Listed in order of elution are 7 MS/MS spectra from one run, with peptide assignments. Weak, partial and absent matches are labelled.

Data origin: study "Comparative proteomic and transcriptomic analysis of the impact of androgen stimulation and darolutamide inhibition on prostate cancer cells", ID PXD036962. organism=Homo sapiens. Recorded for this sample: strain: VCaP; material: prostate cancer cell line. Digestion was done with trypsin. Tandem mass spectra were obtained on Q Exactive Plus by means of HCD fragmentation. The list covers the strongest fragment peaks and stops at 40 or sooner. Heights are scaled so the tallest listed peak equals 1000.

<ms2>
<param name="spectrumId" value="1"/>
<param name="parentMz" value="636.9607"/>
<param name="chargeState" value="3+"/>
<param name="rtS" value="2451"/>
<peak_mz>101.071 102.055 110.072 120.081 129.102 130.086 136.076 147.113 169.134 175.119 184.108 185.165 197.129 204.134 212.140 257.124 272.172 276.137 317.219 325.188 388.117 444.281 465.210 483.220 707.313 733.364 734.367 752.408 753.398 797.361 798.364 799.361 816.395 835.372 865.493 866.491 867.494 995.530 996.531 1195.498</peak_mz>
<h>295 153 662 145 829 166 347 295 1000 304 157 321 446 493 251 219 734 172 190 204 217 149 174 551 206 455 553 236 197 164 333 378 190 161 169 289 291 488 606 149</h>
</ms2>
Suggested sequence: PVQEM(ox)LSC(cam)LQSHPEHT
How sure: strong
Not ruled out: -
Mods: oxidation on M5 and carbamidomethylation on C8; Calculated monoisotopic mass: 1907.8506 Da; Error: +5.1 ppm; Share of listed intensity explained: 32%; Protein: Glycerol-3-phosphate dehydrogenase 1-like protein (GPD1L, Q8N335)
Peak labels: 101.071 = immonium Q, 102.055 = y(1)-H2O+, 110.072 = immonium H, 169.134 = a(2)+, 197.129 = b(2)+, 257.124 = y(2)+, 325.188 = b(3)+, 465.210 = y(4)-H2O+, 483.220 = y(4)+, 707.313 = y(6)+, 835.372 = y(7)+, 1195.498 = y(10)+

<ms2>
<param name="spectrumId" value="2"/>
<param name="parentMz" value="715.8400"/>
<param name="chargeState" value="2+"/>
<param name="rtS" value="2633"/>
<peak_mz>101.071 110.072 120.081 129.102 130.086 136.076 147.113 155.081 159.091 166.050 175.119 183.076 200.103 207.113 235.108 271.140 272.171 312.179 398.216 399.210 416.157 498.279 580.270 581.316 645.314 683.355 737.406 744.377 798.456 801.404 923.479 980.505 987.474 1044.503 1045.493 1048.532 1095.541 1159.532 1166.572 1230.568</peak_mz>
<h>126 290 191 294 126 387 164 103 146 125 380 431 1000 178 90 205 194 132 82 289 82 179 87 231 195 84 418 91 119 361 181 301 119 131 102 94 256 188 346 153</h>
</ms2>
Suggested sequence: AYM(ox)SYSSLINHK at M+1
How sure: moderate
Not ruled out: -
Peak labels: 110.072 = immonium H, 129.102 = y(1)-H2O+, 130.086 = y(1)-NH3+, 136.076 = immonium Y, 147.113 = y(1)+, 207.113 = a(2)+, 235.108 = b(2)+, 398.216 = y(3)+, 798.456 = y(7)+

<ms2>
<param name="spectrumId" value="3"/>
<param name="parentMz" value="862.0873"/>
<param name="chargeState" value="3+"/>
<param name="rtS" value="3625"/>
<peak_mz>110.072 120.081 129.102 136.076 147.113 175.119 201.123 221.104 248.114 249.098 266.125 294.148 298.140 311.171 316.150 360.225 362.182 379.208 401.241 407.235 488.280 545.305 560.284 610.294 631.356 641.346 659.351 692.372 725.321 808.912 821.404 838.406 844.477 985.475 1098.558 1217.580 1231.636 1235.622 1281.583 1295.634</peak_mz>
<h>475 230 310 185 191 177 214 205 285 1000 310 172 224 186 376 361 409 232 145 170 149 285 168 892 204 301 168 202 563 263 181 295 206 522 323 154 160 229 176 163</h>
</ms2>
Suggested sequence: QHIVNDM(ox)NPGNLHLFIN(deam)AYNSR
How sure: strong
Not ruled out: -
Mods: oxidation on M7 and deamidation on N17; Calculated monoisotopic mass: 2583.2289 Da; Error: +4.3 ppm; Share of listed intensity explained: 56%; Protein: Protein NDRG1 (NDRG1, Q92597)
Peak labels: 110.072 = immonium H, 120.081 = immonium F, 136.076 = immonium Y, 175.119 = y(1)+, 248.114 = b(2)-H2O+, 249.098 = b(2)-NH3+, 266.125 = b(2)+, 362.182 = b(3)-NH3+, 379.208 = b(3)+, 610.294 = y(5)+, 725.321 = y(6)+, 808.912 = y(14)++, 838.406 = y(7)+, 985.475 = y(8)+, 1098.558 = y(9)+, 1235.622 = y(10)+

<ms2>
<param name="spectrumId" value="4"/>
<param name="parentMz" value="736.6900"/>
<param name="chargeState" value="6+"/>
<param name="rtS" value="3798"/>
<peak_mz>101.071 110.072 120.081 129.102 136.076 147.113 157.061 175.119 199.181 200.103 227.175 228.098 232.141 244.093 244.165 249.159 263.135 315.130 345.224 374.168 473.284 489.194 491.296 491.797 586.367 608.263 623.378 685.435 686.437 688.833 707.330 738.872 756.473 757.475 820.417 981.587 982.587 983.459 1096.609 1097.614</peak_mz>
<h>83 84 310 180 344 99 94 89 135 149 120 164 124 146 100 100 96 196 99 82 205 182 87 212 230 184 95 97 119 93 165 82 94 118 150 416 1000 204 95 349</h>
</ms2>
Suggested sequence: IPVDASKPNPNDVEFDNLYLDM(ox)N(deam)GIIHPC(cam)THPEDKPAPK
How sure: very weak
Not ruled out: IPVDASKPNPNDVEFDNLYLDM(ox)NGIIHPC(cam)THPEDKPAPK at M+1, very weak; IPVDASKPNPNDVEFDN(deam)LYLDM(ox)NGIIHPC(cam)THPEDKPAPK, very weak
Peak labels, assuming the first: 110.072 = immonium H, 120.081 = immonium F, 129.102 = y(1)-H2O+, 136.076 = immonium Y, 147.113 = y(1)+, 244.165 = y(2)+, 688.833 = y(12)++, 738.872 = b(14)++

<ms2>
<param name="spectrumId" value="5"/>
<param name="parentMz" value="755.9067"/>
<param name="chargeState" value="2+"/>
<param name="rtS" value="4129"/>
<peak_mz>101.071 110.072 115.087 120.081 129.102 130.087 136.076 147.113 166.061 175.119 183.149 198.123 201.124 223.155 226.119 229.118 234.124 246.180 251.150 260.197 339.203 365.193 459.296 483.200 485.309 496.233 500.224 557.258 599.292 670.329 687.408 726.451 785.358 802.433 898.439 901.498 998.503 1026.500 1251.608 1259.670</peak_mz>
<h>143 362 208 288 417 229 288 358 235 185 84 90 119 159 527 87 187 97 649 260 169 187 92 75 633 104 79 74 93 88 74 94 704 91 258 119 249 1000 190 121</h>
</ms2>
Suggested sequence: (fo)-RWEVADLQPQLK
How sure: moderate
Not ruled out: -
Peak labels: 101.071 = immonium Q, 129.102 = y(1)-H2O+, 130.087 = y(1)-NH3+, 147.113 = y(1)+, 198.123 = int(QP-CO), 201.124 = int(EV-CO), 226.119 = int(QP), 229.118 = int(EV), 260.197 = y(2)+, 339.203 = int(LQP), 483.200 = b(3)-NH3+, 485.309 = y(4)+, 500.224 = b(3)+, 599.292 = b(4)+, 670.329 = b(5)+, 726.451 = y(6)+, 785.358 = b(6)+, 898.439 = b(7)+, 998.503 = a(8)+, 1026.500 = b(8)+, 1251.608 = b(10)+

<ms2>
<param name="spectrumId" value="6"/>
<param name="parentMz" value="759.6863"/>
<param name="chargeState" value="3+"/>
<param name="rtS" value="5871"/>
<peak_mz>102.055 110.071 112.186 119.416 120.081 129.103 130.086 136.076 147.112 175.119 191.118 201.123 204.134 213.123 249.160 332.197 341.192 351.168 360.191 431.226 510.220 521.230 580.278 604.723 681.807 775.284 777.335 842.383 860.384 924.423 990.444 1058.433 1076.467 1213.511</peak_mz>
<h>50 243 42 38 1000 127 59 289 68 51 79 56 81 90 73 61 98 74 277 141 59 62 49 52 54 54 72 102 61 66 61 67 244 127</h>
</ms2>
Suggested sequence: (fo)-LAFAYLEDLHSEFDEQHGK
How sure: strong
Not ruled out: -
Mods: formylation on the N-terminus; Calculated monoisotopic mass: 2276.0386 Da; Error: -0.7 ppm; Share of listed intensity explained: 77%; Protein: Vesicle-trafficking protein SEC22b (SEC22B, O75396)
Peak labels: 102.055 = immonium E, 110.071 = immonium H, 120.081 = immonium F, 129.103 = y(1)-H2O+, 130.086 = y(1)-NH3+, 136.076 = immonium Y, 147.112 = y(1)+, 204.134 = y(2)+, 213.123 = b(2)+, 332.197 = a(3)+, 341.192 = y(3)+, 360.191 = b(3)+, 431.226 = b(4)+, 580.278 = y(5)-H2O+, 842.383 = y(14)++, 860.384 = y(7)+, 1076.467 = y(9)+, 1213.511 = y(10)+

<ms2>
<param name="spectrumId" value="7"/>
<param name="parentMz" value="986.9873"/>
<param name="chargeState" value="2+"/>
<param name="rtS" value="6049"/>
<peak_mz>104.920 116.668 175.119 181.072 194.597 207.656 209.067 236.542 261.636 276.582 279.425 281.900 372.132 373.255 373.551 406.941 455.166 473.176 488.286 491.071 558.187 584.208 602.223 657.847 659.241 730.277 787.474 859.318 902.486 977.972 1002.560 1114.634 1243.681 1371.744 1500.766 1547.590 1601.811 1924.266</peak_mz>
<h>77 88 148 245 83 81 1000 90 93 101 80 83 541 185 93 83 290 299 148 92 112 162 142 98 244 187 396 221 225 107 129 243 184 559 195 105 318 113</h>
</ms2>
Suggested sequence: no reliable match